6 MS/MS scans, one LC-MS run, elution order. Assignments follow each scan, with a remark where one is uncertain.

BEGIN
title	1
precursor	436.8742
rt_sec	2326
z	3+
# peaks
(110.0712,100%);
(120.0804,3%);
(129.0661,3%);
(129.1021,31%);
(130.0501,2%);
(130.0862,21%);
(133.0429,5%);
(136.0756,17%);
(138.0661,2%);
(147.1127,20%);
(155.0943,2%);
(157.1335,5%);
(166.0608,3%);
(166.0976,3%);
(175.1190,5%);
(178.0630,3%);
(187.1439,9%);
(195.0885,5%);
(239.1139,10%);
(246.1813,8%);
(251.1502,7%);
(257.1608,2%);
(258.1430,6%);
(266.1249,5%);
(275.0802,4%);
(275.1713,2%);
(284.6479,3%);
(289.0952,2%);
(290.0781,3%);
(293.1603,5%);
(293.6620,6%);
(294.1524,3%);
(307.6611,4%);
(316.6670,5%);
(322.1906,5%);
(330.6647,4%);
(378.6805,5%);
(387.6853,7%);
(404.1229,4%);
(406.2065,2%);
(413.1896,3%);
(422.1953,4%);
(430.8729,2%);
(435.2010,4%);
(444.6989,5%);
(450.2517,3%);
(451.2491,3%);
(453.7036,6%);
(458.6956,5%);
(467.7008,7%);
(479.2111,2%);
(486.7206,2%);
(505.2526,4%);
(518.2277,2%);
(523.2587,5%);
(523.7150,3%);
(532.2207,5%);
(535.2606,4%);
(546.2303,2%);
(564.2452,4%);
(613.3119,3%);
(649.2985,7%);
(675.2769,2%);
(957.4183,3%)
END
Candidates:
1. HTINGHNC[+57.0215]EVK (99%)
Measured neutral mass: 1307.601 Da
Peak annotations: 110.0712 is imm. H; 129.1021 is y1-18; 130.0862 is y1-17; 147.1127 is y1; 239.1139 is b2; 246.1813 is y2; 387.6853 is b7^2; 467.7008 is b8^2; 649.2985 is y5; 133.0429 is imm. C(cam); 195.0885 is GH internal; 523.2587 is b5; 378.6805 is b7-18^2; 458.6956 is b8-18^2; 532.2207 is b9^2; 404.1229 is NC[+57.0215]E internal; 505.2526 is b5-18; 422.1953 is y7^2; 330.6647 is b6^2; 535.2606 is y4; 275.0802 is NC[+57.0215] internal; 957.4183 is y8; 413.1896 is y7-18^2; 290.0781 is C[+57.0215]E internal; 523.7150 is b9-17^2; 518.2277 is y4-17; 479.2111 is y8^2; 430.8729 is precursor-18^3

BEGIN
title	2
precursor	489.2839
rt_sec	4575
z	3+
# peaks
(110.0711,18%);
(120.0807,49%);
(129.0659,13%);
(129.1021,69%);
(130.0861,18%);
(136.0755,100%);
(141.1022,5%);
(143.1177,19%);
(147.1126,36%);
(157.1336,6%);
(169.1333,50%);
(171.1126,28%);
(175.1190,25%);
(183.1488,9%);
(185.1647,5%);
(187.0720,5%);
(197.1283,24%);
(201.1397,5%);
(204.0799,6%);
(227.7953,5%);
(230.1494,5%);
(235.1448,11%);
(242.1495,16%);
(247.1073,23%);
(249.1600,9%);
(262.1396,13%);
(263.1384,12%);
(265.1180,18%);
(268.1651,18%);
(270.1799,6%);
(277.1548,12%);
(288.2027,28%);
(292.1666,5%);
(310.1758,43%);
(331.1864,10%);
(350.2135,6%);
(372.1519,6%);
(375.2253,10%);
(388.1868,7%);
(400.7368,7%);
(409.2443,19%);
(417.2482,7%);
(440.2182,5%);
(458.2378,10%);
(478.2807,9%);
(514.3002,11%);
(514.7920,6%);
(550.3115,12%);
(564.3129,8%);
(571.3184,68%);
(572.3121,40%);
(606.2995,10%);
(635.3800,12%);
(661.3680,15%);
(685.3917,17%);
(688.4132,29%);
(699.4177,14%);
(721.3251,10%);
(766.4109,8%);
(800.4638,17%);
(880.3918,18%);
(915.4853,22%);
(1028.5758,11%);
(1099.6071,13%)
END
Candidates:
1. PVAVALDTKGPEIR (99%)
Measured neutral mass: 1464.830 Da
Peak annotations: 571.3184 is y5; 169.1333 is a2; 288.2027 is y2; 175.1190 is y1; 197.1283 is b2; 915.4853 is y8; 268.1651 is b3; 800.4638 is y7; 242.1495 is AVA internal; 699.4177 is y6; 1099.6071 is y10; 277.1548 is y5-18^2; 550.3115 is y10^2; 514.3002 is y4; 1028.5758 is y9; 417.2482 is y3; 400.7368 is y7^2; 270.1799 is VAV internal; 350.2135 is y6^2; 514.7920 is y9^2

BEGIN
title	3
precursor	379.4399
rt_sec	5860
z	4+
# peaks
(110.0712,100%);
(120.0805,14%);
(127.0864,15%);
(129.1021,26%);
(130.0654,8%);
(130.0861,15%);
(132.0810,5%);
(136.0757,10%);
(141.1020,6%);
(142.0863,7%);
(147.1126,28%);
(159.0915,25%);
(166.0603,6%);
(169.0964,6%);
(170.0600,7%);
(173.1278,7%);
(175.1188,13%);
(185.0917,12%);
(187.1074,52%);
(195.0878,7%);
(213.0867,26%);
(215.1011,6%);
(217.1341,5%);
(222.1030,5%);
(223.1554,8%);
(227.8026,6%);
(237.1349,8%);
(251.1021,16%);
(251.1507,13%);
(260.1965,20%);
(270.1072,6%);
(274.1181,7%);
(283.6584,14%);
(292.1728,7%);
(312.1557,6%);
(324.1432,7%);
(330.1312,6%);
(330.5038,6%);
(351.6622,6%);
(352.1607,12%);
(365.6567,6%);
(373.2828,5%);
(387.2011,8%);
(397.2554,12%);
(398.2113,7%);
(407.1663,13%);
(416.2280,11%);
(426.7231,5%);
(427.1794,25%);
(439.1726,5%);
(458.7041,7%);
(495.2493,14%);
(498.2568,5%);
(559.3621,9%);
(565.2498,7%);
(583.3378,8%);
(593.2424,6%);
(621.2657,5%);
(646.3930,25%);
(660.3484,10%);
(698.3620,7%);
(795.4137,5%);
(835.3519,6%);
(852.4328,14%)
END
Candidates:
1. PDVDVHGPDWHLK (99%)
Measured neutral mass: 1513.730 Da
Peak annotations: 110.0712 is imm. H; 187.1074 is DV-28 internal; 147.1126 is y1; 129.1021 is y1-18; 213.0867 is b2; 159.0915 is imm. W; 427.1794 is b4; 260.1965 is y2; 130.0861 is y1-17; 852.4328 is y7; 283.6584 is y4-17^2; 495.2493 is y8^2; 251.1507 is HL internal; 407.1663 is HGPD internal; 397.2554 is y3; 185.0917 is a2; 352.1607 is DVH internal; 237.1349 is VH internal; 583.3378 is y4; 223.1554 is HL-28 internal; 324.1432 is WH internal; 398.2113 is y6^2; 195.0878 is HG internal; 292.1728 is y4^2; 698.3620 is y5; 312.1557 is b3; 330.1312 is DVD internal; 351.6622 is b7-18^2; 270.1072 is GPD internal; 330.5038 is y8^3; 215.1011 is DV internal; 439.1726 is DWH internal; 426.7231 is y7^2; 795.4137 is y6

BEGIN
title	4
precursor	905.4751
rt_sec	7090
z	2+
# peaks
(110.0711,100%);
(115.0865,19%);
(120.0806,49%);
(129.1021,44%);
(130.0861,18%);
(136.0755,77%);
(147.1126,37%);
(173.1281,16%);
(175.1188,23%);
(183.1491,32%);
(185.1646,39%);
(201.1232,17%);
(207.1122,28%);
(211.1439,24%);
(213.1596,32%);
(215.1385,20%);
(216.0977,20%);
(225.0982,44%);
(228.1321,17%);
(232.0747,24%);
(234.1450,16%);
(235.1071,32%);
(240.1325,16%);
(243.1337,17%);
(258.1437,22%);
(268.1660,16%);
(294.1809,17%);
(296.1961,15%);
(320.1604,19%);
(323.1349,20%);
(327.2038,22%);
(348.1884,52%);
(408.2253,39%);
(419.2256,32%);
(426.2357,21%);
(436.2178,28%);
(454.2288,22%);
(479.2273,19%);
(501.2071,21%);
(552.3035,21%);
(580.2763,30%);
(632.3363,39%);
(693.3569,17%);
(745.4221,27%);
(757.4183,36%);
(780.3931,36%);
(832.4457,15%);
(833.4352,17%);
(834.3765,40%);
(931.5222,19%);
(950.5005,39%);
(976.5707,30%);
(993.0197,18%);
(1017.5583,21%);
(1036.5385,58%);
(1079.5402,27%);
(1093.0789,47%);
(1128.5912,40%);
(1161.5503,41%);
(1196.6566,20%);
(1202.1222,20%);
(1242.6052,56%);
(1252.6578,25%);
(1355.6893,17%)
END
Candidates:
1. HSQ[+0.9840]FIGYPITLYLEK (80%)
Measured neutral mass: 1808.936 Da
Peak annotations: 110.0711 is imm. H; 136.0755 is imm. Y; 120.0806 is imm. F; 225.0982 is b2; 129.1021 is y1-18; 834.3765 is b7; 147.1126 is y1; 976.5707 is y8; 258.1437 is y2-18; 501.2071 is b4; 552.3035 is y4; 1196.6566 is y10; 130.0861 is y1-17

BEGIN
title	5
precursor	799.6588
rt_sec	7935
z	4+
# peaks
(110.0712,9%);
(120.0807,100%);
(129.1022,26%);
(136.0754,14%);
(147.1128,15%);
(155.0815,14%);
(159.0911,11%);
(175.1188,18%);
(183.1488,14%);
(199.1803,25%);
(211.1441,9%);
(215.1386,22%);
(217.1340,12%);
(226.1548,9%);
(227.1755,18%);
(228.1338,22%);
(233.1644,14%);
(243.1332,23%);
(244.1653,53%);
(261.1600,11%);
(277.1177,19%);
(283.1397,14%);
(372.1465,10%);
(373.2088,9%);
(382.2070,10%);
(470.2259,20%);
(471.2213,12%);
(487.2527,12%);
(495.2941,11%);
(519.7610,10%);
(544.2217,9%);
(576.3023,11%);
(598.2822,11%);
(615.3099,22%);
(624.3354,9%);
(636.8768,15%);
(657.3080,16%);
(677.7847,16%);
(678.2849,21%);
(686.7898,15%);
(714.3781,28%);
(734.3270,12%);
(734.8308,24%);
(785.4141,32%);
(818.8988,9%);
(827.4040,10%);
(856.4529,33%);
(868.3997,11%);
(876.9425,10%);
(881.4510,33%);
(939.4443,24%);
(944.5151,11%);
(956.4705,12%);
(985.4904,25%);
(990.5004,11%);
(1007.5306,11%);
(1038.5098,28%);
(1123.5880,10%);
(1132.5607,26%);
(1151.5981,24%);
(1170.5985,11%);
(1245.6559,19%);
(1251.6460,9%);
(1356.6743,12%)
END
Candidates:
1. EVKGDLENAFLNLVQ[+0.9840]C[+57.0215]IQNKPLYFADR (85%)
Measured neutral mass: 3194.606 Da
Peak annotations: 120.0807 is imm. F; 881.4510 is y7; 939.4443 is b9-17; 470.2259 is b9-17^2; 175.1188 is y1; 136.0754 is imm. Y; 956.4705 is b9; 990.5004 is y16^2; 868.3997 is b8-17; 1123.5880 is y9; 876.9425 is y14^2; 827.4040 is y13^2; 1251.6460 is y10; 624.3354 is b6-18; 818.8988 is y13-17^2

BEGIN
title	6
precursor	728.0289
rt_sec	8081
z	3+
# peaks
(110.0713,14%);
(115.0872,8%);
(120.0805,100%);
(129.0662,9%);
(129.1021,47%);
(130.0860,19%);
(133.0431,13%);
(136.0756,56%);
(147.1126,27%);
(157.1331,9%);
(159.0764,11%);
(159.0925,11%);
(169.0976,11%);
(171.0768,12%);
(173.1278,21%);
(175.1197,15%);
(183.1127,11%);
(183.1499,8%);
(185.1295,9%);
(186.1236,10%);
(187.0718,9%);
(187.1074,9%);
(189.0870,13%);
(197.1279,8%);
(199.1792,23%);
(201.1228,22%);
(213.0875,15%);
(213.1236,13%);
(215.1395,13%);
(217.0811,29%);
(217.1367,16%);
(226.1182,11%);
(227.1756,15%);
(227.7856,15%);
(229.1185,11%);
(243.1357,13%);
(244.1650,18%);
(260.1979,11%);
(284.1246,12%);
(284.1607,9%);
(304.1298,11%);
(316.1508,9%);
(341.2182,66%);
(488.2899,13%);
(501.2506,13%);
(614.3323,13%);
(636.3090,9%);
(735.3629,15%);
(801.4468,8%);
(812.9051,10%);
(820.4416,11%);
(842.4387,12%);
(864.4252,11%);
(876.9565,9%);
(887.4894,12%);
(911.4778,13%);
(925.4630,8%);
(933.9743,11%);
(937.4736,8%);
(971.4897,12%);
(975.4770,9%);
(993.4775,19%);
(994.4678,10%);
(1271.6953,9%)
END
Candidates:
1. TDVNKIEEFLEEVLC[+57.0215]PPK with a sodium ion in place of a proton (+21.982 Da) (unlocalised) (90%)
Measured neutral mass: 2181.065 Da
Peak annotations: 120.0805 is imm. F; 341.2182 is y3; 129.1021 is y1-18; 217.0811 is b2; 147.1126 is y1; 130.0860 is y1-17; 993.4775 is y8; 244.1650 is y2; 501.2506 is y4; 133.0431 is imm. C(cam); 614.3323 is y5; 189.0870 is a2; 842.4387 is y7; 933.9743 is y15^2; 812.9051 is y13^2; 316.1508 is b3; 975.4770 is y8-18; 876.9565 is y14^2; 925.4630 is y15-17^2

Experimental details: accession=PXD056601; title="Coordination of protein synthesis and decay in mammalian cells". Sample species: Mus musculus. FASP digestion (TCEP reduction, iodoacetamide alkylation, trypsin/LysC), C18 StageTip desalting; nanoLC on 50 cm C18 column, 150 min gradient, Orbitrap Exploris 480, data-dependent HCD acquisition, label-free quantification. Proteolysis was carried out with trypsin. Recorded with HCD fragmentation (instrument: Orbitrap Exploris 480).